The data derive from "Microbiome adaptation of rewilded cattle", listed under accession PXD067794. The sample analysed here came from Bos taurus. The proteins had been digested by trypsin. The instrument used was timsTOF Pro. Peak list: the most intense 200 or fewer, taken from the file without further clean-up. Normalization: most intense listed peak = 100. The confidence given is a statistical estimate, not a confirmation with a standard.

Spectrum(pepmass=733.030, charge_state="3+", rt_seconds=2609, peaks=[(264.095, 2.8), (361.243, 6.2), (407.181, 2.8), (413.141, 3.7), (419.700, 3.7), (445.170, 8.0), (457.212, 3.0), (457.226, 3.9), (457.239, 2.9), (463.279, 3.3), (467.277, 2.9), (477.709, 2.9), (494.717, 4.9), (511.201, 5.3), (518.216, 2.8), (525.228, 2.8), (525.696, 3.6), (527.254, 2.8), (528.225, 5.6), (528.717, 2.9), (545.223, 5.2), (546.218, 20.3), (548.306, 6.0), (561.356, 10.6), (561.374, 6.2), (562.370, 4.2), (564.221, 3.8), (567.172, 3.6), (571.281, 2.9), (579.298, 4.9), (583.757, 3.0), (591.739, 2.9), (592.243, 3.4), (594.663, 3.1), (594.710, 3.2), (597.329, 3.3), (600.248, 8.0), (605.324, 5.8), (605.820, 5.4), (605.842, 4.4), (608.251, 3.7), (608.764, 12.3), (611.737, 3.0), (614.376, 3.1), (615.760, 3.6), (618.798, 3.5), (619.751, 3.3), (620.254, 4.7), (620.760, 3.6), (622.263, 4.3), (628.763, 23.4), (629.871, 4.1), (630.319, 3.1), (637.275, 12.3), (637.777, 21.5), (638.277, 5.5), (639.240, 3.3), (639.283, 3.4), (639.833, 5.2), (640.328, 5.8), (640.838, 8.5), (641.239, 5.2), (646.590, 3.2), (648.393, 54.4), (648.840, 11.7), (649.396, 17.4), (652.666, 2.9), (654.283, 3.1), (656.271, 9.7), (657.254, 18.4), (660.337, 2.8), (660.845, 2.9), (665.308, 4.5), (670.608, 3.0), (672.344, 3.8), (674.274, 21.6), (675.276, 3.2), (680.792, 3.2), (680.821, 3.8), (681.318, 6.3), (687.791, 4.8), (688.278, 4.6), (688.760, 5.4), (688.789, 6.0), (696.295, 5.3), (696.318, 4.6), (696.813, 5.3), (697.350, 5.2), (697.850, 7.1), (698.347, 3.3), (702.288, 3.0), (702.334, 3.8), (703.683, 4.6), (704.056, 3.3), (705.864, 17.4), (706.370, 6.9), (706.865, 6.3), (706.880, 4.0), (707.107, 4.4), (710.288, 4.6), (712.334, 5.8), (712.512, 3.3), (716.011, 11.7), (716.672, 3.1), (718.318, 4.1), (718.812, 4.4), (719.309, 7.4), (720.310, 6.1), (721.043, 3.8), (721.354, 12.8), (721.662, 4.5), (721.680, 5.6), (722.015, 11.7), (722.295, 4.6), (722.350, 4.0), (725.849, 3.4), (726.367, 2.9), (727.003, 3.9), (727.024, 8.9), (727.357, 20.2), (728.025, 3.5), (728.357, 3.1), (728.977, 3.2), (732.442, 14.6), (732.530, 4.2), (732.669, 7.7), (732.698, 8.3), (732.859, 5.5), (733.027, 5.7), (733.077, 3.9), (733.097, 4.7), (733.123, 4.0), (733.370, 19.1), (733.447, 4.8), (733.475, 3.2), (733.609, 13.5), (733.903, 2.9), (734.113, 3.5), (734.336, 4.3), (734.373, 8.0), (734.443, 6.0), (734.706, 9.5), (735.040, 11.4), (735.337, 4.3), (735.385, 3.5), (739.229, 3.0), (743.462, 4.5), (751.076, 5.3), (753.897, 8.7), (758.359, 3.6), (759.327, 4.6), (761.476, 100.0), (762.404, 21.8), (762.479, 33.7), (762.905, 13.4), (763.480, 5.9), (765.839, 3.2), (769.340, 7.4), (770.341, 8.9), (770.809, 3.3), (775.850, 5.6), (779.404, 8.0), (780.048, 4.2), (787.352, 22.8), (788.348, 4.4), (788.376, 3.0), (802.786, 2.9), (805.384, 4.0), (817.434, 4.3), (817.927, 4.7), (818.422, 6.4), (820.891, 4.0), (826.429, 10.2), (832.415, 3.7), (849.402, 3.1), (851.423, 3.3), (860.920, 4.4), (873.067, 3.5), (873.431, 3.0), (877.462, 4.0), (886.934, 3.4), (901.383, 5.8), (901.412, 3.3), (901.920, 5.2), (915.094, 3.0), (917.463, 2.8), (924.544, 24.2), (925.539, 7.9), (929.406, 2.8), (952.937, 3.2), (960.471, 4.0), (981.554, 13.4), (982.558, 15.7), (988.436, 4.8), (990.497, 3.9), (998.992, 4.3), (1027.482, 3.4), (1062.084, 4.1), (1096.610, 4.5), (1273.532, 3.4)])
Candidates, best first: {"SNENTQLNSNNGYLSTVTIK": "confident, 99%"}
Formula: C91H149N27O36 | Share of listed intensity explained: 45% | Taxon: Bos taurus | Neutral mass: 2196.068 Da | Cleavage: one end was not made by the enzyme | Residues the ladder does not order: S1-N4, T16-V17, T18-K20
Identified fragments:
  761.476 y7
  648.393 y6
  762.479 y7 iso1
  924.544 y8
  787.352 b7
  762.404 y14²⁺
  674.274 b6
  546.218 b5
  727.357 p-NH3³⁺
  657.254 b6-NH3
  649.396 y6 iso1
  705.864 y13²⁺
  982.558 y9 iso1
  762.905 y14²⁺ iso1
  981.554 y9
  648.840 y12²⁺
  561.356 y5
  826.429 y15²⁺
  656.271 b6-H2O
  727.024 p-H2O³⁺
  770.341 b7-NH3
  753.897 y14-NH3²⁺
  445.170 b4
  769.340 b7-H2O
  697.850 y13-NH3²⁺ iso1
  706.370 y13²⁺ iso1
  818.422 y15-NH3²⁺ iso1
  706.865 y13²⁺ iso2
  361.243 y3
  548.306 y10²⁺
  763.480 y7 iso2
  605.324 y11²⁺
  640.328 y12-NH3²⁺
  733.027 p³⁺
  605.820 y11²⁺ iso1
  697.350 y13-NH3²⁺
  639.833 y12-H2O²⁺
  988.436 b9
  817.927 y15-NH3²⁺
  743.462 y7-H2O
  817.434 y15-H2O²⁺
  1273.532 b12
  698.347 y13-NH3²⁺ iso2
  901.412 b8
  675.276 b6 iso1
  457.239 internal NTQL
  518.216 a5